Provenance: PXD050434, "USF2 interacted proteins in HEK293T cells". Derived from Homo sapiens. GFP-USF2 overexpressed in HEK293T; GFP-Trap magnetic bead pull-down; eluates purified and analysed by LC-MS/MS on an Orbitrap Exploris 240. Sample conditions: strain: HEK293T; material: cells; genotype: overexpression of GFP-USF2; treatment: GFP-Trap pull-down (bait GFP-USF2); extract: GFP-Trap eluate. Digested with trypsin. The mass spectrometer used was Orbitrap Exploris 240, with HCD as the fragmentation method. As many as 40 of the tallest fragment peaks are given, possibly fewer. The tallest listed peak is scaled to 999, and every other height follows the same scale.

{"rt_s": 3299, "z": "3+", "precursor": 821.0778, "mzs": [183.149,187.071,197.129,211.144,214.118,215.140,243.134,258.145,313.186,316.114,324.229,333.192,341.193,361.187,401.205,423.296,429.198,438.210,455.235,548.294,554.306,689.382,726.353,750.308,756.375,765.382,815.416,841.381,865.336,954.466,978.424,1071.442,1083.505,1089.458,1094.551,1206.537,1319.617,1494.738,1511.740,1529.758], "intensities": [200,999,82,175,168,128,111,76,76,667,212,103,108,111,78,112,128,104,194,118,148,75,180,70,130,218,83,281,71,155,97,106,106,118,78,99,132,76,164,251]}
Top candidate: GEELFTGVVPILVELDGDVNGHK plus an aluminium ion in place of three protons (+23.958 Da), site not determined 0.90
From protein: Green fluorescent protein (GFP, P42212)
Protein positions: 4-26
Taxon: Aequorea victoria
Annotation: {"183.149": "internal PI-CO", "187.071": "b2", "197.129": "internal VP", "211.144": "internal PI", "214.118": "internal VN", "215.140": "internal EL-CO", "243.134": "internal EL", "258.145": "internal TGV", "316.114": "b3", "324.229": "internal PIL", "341.193": "y3", "401.205": "a4", "423.296": "internal VPIL", "429.198": "b4", "438.210": "y4-NH3", "455.235": "y4", "554.306": "y5", "726.353": "y7", "756.375": "y14-H2O++", "765.382": "y14++", "865.336": "y8", "978.424": "y9", "1089.458": "y10-H2O", "1206.537": "y11", "1319.617": "y12", "1511.740": "y14-H2O", "1529.758": "y14"}